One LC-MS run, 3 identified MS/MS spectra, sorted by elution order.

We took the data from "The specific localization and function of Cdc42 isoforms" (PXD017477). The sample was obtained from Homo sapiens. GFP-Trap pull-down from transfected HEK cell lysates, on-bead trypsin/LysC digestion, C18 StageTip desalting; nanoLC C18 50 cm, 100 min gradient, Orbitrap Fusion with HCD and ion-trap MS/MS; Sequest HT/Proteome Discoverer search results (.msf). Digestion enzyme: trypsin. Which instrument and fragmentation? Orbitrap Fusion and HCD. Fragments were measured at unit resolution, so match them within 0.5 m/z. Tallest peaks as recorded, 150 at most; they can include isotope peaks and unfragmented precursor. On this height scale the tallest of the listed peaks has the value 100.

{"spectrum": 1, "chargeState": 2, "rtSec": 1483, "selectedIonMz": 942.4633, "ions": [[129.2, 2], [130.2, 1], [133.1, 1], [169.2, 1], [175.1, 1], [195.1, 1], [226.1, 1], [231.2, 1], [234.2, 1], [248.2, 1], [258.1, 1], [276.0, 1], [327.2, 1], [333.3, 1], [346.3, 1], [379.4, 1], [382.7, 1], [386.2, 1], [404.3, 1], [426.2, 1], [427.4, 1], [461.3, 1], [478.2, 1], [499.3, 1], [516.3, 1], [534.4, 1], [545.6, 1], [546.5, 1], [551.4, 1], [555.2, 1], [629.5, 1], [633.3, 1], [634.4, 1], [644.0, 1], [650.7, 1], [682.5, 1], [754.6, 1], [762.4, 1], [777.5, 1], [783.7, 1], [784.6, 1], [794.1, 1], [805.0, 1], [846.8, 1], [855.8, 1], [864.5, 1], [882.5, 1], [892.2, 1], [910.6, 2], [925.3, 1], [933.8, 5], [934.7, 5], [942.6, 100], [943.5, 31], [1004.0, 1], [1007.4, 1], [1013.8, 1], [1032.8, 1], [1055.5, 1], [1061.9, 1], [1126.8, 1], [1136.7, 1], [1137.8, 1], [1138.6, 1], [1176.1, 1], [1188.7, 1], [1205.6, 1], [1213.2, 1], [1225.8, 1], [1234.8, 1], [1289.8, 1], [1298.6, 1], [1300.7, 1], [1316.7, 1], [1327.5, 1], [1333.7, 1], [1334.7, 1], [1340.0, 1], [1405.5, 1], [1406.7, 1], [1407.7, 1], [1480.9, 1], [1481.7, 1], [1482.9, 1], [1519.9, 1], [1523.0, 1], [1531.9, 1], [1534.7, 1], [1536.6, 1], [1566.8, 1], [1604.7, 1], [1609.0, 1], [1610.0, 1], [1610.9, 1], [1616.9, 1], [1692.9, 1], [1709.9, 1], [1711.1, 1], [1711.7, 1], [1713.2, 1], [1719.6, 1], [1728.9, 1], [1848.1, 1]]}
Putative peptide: QFKFQDDNVEGDKVSK
How sure: confident, 99%
Peak identities: [(234.2, "y2"), (333.3, "y3"), (461.3, "y4"), (633.3, "y6"), (762.4, "y7"), (1205.6, "y11"), (1333.7, "y12"), (1480.9, "y13"), (805.0, "y14^2"), (276.0, "b2"), (404.3, "b3"), (551.4, "b4"), (129.2, "y1-18"), (1188.7, "y11-17"), (1316.7, "y12-17"), (258.1, "b2-18"), (386.2, "b3-18"), (534.4, "b4-17"), (777.5, "b6-17"), (1234.8, "b10-17"), (1406.7, "b12-17"), (1534.7, "b13-17"), (248.2, "a2"), (1709.9, "a15"), (933.8, "prec-18^2"), (634.4, "y6 iso1"), (1407.7, "b12-17 iso1"), (1481.7, "y13 iso1")]

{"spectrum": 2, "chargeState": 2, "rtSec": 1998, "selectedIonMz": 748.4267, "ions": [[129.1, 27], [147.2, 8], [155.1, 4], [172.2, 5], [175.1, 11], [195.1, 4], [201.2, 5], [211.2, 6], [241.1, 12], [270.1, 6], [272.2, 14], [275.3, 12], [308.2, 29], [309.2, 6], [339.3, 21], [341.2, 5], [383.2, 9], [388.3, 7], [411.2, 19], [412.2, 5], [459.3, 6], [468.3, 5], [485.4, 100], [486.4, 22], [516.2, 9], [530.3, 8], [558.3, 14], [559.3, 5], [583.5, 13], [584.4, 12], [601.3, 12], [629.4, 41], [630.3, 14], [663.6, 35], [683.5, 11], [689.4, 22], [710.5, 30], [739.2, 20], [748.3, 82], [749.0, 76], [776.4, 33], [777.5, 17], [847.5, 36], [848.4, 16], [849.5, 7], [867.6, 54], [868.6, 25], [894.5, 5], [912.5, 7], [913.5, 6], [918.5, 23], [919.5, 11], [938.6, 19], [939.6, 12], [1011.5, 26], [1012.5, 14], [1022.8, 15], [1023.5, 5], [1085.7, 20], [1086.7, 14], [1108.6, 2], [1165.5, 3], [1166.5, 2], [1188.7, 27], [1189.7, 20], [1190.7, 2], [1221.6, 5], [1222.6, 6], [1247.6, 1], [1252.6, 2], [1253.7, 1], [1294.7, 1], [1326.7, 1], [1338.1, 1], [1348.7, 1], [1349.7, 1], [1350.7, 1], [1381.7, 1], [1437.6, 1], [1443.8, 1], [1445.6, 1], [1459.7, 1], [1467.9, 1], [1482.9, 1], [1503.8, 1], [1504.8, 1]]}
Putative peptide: LGHCFAPSVVPLKK
How sure: fairly confident, 90%
Peak identities: [(147.2, "y1"), (275.3, "y2"), (388.3, "y3"), (485.4, "y4"), (683.5, "y6"), (867.6, "y8"), (938.6, "y9"), (1085.7, "y10"), (1188.7, "y11"), (663.6, "y12^2"), (308.2, "b3"), (411.2, "b4"), (558.3, "b5"), (629.4, "b6"), (912.5, "b9"), (1011.5, "b10"), (1108.6, "b11"), (1221.6, "b12"), (129.1, "y1-18"), (468.3, "y4-17"), (894.5, "b9-18"), (383.2, "a4"), (530.3, "a5"), (601.3, "a6"), (739.2, "prec-18^2"), (412.2, "b4 iso1"), (486.4, "y4 iso1"), (559.3, "b5 iso1"), (630.3, "b6 iso1"), (868.6, "y8 iso1"), (939.6, "y9 iso1"), (1012.5, "b10 iso1"), (1086.7, "y10 iso1"), (1189.7, "y11 iso1")]

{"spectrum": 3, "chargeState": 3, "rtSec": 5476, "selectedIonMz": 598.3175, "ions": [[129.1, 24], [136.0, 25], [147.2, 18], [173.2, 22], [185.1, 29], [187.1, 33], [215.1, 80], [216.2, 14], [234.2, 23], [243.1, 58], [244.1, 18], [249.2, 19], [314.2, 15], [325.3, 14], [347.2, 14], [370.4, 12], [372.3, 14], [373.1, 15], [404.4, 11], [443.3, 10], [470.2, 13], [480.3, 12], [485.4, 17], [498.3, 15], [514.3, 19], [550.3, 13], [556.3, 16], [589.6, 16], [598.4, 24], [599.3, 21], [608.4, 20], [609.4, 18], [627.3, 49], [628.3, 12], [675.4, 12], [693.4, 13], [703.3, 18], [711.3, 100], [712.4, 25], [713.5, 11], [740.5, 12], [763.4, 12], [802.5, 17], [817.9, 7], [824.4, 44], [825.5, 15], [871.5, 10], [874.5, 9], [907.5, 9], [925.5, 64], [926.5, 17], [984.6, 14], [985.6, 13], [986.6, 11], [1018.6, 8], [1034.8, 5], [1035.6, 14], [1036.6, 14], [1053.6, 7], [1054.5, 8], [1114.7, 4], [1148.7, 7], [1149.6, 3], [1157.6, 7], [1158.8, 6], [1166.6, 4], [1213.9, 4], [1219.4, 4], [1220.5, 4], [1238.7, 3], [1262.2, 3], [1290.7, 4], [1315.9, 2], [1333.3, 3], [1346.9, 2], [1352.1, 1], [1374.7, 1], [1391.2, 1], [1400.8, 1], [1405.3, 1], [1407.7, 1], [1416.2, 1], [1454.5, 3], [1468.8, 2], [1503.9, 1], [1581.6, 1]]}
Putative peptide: LEELAALQTLCSSSISK
How sure: fairly confident, 90%
Peak identities: [(147.2, "y1"), (234.2, "y2"), (347.2, "y3"), (608.4, "y6"), (711.3, "y7"), (824.4, "y8"), (925.5, "y9"), (1053.6, "y10"), (1166.6, "y11"), (243.1, "b2"), (372.3, "b3"), (187.1, "b3^2"), (556.3, "b5"), (627.3, "b6"), (314.2, "b6^2"), (740.5, "b7"), (129.1, "y1-18"), (693.4, "y7-18"), (907.5, "y9-18"), (1148.7, "y11-18"), (1290.7, "y13-18"), (215.1, "a2"), (1157.6, "a11"), (485.4, "b9^2 or b4"), (628.3, "b6 iso1"), (712.4, "y7 iso1"), (825.5, "y8 iso1"), (926.5, "y9 iso1")]